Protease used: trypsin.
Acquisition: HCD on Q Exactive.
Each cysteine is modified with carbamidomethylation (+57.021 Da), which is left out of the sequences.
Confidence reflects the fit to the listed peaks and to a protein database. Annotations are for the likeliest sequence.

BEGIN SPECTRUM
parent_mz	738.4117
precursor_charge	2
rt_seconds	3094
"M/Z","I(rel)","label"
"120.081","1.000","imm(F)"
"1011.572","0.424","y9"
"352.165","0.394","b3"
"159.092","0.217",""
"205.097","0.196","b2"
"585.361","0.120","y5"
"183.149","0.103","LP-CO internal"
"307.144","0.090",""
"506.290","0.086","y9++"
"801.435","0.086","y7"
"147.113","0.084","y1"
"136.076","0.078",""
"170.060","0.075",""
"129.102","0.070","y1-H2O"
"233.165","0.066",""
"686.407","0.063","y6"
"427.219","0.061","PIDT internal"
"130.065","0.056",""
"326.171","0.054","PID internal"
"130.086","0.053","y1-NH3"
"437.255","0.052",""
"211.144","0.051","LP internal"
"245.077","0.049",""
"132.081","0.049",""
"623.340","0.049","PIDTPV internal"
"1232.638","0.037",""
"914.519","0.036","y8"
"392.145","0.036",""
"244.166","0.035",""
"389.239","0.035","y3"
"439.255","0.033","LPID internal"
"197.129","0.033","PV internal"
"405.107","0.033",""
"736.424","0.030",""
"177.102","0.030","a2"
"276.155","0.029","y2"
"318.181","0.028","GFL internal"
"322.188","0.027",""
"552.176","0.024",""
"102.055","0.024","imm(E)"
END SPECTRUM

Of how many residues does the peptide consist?
Its length is 13 residues.

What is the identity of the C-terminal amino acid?
K, lysine.

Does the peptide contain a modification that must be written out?
The answer is no.

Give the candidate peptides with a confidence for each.
FGFLPIDTPVIEK
Probability: 99%
Next best: none in contention